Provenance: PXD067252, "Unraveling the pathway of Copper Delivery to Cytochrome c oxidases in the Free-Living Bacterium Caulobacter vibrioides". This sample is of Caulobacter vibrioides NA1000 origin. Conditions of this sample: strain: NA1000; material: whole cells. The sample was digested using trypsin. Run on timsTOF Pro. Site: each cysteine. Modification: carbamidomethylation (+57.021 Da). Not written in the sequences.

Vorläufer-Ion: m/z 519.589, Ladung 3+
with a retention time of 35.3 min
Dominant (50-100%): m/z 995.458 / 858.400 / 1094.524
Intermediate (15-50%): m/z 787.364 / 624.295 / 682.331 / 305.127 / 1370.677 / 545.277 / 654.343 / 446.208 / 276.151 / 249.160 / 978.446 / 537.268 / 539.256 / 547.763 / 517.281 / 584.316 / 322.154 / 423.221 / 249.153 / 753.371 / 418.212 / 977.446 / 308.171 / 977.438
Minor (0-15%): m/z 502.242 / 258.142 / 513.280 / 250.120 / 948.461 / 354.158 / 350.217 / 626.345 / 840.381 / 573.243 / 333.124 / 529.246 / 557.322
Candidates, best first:
  WYIVHAYSNFEK	confident
Mods: none; Molecular formula: C76H101N17O19; Share of listed intensity explained: 62%; Cleavages seen: 9 of 11; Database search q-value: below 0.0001; From protein: Transcription termination/antitermination protein NusG (nusG, A0A0H3CCY8); Position in protein: 13-24; Species: Caulobacter vibrioides
Identified fragments: {"y2-H2O+": 258.142, "y2+": 276.151, "VHA internal": 308.171, "a2+": 322.154, "IVH internal": 350.217, "y3+": 423.221, "YIVH internal": 513.280, "y4+": 537.268, "y9-NH3++": 539.256, "y9++": 547.763, "y5+": 624.295, "y6+": 787.364, "y7-H2O+": 840.381, "y7+": 858.400, "y8-H2O+": 977.446, "y8-NH3+": 978.446, "y8+": 995.458, "y9+": 1094.524, "y11+": 1370.677}